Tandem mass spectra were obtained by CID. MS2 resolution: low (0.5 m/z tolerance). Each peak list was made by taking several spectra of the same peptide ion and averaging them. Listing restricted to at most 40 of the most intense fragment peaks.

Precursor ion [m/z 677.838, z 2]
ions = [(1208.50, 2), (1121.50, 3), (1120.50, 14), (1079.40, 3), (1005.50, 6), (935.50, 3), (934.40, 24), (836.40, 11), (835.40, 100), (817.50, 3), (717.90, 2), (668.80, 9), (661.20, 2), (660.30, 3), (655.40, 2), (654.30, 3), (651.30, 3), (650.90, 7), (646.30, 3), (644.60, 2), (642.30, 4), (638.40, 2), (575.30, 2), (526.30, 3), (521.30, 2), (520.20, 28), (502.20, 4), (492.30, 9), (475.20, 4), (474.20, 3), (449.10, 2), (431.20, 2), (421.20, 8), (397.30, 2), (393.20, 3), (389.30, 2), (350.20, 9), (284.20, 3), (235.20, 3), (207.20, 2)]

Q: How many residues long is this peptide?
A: Number of residues: 11.

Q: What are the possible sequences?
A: YADAVYPWIEK, probability 99%

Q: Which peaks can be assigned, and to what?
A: y6 835.40 | b5 520.20 | y7 934.40 | y9 1120.50 | y6 M+1 836.40 | b3 350.20 | a5 492.30 | p-H2O²⁺ 668.80 | b4 421.20 | y8 1005.50 | b5-H2O 502.20 | y7 M+1 935.50 | b9 1079.40 | b2 235.20 | y5-H2O 654.30 | a4 393.20 | y9 M+1 1121.50 | y6-H2O 817.50 | b10 1208.50 | y3 389.30 | b5 M+1 521.30 | y4 575.30

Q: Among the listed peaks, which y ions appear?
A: y3, y4, y6, y7, y8 and y9.

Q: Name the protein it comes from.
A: Sulfide:quinone oxidoreductase, mitochondrial (hmt2, O94284), residues 177 to 187.

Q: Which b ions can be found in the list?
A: b2, b3, b4, b5, b9 and b10.

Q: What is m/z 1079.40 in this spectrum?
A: m/z 1079.40 = b9; the first 9 residues (YADAVYPWI), charge 1+.